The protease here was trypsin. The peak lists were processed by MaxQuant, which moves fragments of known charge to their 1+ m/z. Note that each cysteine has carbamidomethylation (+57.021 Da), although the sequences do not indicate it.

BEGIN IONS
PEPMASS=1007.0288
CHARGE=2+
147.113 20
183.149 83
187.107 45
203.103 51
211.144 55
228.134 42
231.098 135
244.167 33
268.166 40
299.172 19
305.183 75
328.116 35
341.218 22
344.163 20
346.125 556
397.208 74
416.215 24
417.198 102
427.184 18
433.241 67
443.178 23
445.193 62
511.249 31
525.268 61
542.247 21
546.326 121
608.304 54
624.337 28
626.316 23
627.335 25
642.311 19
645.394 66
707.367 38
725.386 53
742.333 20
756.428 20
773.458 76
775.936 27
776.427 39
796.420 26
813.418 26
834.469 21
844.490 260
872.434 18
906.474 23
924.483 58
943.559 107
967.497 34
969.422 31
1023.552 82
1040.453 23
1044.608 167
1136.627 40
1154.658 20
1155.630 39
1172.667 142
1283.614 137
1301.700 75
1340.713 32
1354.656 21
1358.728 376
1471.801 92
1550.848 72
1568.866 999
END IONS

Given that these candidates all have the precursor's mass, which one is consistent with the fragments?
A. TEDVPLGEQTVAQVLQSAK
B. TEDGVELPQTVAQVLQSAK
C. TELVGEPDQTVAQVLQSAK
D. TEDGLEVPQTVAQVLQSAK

Option A. The matched b and y ions number 19 for A, 14 for B, 11 for C and 13 for D.

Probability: 0.99
Peak identities:
- y1, 147.113
- PL-CO internal, 183.149
- a2, 203.103
- PL internal, 211.144
- QV internal, 228.134
- b2, 231.098
- PLG internal, 268.166
- VAQ internal, 299.172
- y3, 305.183
- b3-H2O, 328.116
- QVL internal, 341.218
- b3, 346.125
- PLGE internal, 397.208
- y4-NH3, 416.215
- a4, 417.198
- b4-H2O, 427.184
- y4, 433.241
- b4, 445.193
- PLGEQ internal, 525.268
- b5, 542.247
- y5, 546.326
- PLGEQT internal, 626.316
- y6, 645.394
- y7-NH3, 756.428
- y7, 773.458
- y15-H2O²⁺, 775.936
- y15-NH3²⁺, 776.427
- y16²⁺, 834.469
- y8, 844.490
- y9, 943.559
- y10, 1044.608
- y11-H2O, 1154.658
- y11-NH3, 1155.630
- y11, 1172.667
- y12, 1301.700
- y13-H2O, 1340.713
- y13, 1358.728
- y14, 1471.801
- y15-H2O, 1550.848
- y15, 1568.866